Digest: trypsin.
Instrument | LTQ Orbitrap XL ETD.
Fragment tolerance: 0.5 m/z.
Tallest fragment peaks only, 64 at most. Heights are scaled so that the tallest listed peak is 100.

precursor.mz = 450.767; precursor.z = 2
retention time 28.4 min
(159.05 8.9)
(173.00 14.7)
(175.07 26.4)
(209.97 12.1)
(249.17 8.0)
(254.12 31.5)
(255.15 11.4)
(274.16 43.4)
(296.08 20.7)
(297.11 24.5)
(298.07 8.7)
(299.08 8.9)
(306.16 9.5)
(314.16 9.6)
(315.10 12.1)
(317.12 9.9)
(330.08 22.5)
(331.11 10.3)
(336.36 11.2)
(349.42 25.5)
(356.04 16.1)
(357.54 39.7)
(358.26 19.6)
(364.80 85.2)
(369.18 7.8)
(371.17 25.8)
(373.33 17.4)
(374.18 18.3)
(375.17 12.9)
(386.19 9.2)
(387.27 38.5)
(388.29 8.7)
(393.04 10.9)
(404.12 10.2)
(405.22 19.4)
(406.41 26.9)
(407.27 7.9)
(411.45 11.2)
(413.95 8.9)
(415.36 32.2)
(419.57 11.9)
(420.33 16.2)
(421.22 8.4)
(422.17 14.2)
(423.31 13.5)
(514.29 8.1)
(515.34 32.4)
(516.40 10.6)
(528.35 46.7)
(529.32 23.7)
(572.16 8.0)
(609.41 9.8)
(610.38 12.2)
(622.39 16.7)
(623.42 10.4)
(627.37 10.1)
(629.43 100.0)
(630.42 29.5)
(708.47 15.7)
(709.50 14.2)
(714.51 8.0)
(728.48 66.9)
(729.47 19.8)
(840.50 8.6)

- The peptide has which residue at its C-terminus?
  Arginine, written R.

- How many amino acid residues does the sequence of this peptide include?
  Peptide length = 8 residues.

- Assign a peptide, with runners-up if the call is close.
  ATTPQKVR
Estimated confidence: 98%

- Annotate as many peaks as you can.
  y6(2+) 364.80
y6 728.48
y2 or b3 274.16
y7(2+) 415.36
y1 175.07
b4 371.17
y6+i 729.47
b7-H2O 708.47
b2 173.00
y5-NH3 or b6-NH3 610.38
y5 or b6 627.37
b6-H2O or y5-H2O 609.41
y5(2+) or b6(2+) 314.16

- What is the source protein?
  Stress-inducible protein STI1 (TCDM_08329, V5BCJ3), residues 37 to 44.

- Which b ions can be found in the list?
  b2 and b4.

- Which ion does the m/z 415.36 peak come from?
  m/z 415.36 = y7(2+); the last 7 residues (TTPQKVR), charge 2+.